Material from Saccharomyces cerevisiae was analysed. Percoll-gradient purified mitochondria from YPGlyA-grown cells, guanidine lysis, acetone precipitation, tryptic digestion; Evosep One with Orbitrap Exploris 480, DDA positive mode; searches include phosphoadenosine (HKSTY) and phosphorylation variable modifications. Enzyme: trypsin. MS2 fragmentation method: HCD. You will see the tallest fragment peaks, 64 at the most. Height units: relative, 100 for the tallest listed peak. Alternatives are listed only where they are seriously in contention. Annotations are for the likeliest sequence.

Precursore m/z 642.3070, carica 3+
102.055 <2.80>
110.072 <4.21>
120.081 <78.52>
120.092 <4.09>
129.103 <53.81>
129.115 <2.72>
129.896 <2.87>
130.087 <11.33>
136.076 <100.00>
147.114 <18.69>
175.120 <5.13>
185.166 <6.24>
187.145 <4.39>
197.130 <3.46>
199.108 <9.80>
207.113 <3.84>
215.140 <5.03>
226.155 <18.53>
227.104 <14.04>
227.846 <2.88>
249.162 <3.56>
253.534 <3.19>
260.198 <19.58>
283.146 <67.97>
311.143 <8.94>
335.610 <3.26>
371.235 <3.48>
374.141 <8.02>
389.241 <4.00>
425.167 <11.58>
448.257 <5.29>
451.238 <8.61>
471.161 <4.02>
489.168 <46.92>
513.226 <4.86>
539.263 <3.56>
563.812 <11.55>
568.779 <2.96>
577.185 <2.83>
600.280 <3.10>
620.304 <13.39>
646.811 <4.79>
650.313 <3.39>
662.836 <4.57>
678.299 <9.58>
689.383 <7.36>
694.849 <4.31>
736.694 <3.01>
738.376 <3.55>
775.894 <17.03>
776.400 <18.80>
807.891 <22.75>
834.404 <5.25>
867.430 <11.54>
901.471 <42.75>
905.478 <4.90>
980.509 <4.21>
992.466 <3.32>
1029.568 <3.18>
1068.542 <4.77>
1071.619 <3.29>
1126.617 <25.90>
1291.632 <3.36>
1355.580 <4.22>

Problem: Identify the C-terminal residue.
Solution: Lysine (K)

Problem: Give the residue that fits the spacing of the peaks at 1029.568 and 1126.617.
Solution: Gap 97.049: proline (P), residue mass 97.053.

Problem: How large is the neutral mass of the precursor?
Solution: The m/z less the proton mass (1.00728), all multiplied by 3, is 1923.899 Da.

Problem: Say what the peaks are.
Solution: 147.11 y1, 260.20 y2, 389.24 y3, 689.38 y6, 901.47 y8, 451.24 y8^2, 1029.57 y9, 1126.62 y10, 563.81 y10^2, 694.85 y12^2, 807.89 y14^2, 311.14 b2, 129.10 y1-18, 130.09 y1-17, 371.24 y3-18, 775.89 y14-64^2, 283.15 a2, 199.11 internal PE-28, 226.16 internal PK, 227.10 internal PE, 374.14 internal PEM[+15.9949], 489.17 internal PEM[+15.9949]D, 102.06 Imm-E, 120.08 Imm-F, 136.08 Imm-Y, 776.40 y14-64^2 iso1

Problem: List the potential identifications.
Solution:
1. FYPEM[+15.9949]DPKPDSNVEIK - secure, 99%

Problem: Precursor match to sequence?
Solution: Calc. m/z 642.3048, error +3.5 ppm.

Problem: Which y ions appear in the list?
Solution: y1, y2, y3, y6, y8, y9, y10, y12 and y14.

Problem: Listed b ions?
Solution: b2.

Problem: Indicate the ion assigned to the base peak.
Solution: Peak m/z 136.076 -> Imm-Y: the immonium ion of tyrosine.